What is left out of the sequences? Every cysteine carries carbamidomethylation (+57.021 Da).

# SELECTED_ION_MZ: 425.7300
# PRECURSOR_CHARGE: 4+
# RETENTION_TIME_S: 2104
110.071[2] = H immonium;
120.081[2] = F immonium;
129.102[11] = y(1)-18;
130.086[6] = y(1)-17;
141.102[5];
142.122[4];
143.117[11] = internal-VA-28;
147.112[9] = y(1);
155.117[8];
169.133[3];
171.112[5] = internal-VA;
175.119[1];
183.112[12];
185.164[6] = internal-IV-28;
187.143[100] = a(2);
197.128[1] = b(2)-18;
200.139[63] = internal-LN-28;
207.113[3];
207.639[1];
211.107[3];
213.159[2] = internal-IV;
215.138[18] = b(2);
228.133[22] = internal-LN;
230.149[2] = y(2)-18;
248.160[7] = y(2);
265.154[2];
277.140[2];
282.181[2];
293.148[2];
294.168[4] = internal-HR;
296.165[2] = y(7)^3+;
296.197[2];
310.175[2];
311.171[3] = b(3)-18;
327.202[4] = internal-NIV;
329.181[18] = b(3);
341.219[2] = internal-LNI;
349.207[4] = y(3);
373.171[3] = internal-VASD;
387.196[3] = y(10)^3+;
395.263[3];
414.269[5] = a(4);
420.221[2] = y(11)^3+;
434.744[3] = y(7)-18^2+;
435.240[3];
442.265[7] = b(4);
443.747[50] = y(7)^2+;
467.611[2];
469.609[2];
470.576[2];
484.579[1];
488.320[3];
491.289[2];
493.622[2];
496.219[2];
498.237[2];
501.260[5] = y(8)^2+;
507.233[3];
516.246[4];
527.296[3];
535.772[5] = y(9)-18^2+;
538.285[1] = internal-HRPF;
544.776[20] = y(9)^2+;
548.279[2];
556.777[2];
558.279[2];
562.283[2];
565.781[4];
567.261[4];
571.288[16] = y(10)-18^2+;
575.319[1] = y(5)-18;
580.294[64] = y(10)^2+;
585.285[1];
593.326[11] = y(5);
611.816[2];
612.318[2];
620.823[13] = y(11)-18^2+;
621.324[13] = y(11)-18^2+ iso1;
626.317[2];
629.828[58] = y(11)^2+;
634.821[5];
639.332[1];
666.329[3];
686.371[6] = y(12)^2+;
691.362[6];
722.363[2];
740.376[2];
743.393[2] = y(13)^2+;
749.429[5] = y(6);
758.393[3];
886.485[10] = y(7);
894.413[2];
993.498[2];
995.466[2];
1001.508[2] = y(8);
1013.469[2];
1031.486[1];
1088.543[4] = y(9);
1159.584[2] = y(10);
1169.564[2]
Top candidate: TLNIVASDHRPFTTK - 0.90
PTMs: none
Molecular formula: C75H122N22O23
Monoisotopic mass: 1698.9053 Da
Precursor mass error: -8.5 ppm
Share of listed intensity explained: 82%
Cleavages seen: 12 of 14

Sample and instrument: organism=Homo sapiens. Fragmentation mode: HCD.